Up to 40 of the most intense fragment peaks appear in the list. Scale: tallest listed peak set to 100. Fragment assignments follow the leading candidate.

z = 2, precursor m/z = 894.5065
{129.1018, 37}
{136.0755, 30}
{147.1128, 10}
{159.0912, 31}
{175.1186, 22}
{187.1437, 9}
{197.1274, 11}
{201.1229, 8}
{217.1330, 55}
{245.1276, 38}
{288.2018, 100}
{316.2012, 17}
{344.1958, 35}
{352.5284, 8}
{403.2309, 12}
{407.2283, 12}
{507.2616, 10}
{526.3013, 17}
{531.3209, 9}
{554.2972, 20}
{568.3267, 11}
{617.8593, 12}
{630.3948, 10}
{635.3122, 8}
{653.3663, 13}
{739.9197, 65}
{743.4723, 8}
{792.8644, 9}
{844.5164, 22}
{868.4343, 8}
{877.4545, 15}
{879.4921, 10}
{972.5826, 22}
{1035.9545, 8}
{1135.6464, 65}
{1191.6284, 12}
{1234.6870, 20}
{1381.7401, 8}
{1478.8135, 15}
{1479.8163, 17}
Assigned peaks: y1 +R (175.1186), y2 +I (288.2018), y3 +D (403.2309), y4 +K (531.3209), y5 +V (630.3948), y6 +I (743.4723), y7 +T (844.5164), y8 +Q (972.5826), y9 +Y (1135.6464), y9^2+ (568.3267), y10^2+ +V (617.8593), y12^2+ +PF (739.9197), b4 (407.2283), b5 +F (554.2972), b6 +V (653.3663), a5 (526.3013), int VP (197.1274), int PF-CO (217.1330), int PF (245.1276), int VPF (344.1958), int PFVY (507.2616), immonium Y (136.0755)
Interpretation: [Gln->pyro-Glu]-QVVPFVYQTIVKDIR - 0.99
Modified residues: cyclisation to pyroglutamate on the N-terminus | Chemical formula: C85H134N20O22 | Theoretical neutral mass: 1786.9982 Da | Error: +0.2 ppm | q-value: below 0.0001 | Order not shown by the fragments: Q1-V3

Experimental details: The sample analysed here came from Homo sapiens. Recorded for this sample: strain: HEK293; material: cell lysate; extract: GFP-Trap affinity pull-down. Peptides were generated by digestion with trypsin. The measurements used Q Exactive HF-X as the mass spectrometer and HCD for fragmentation.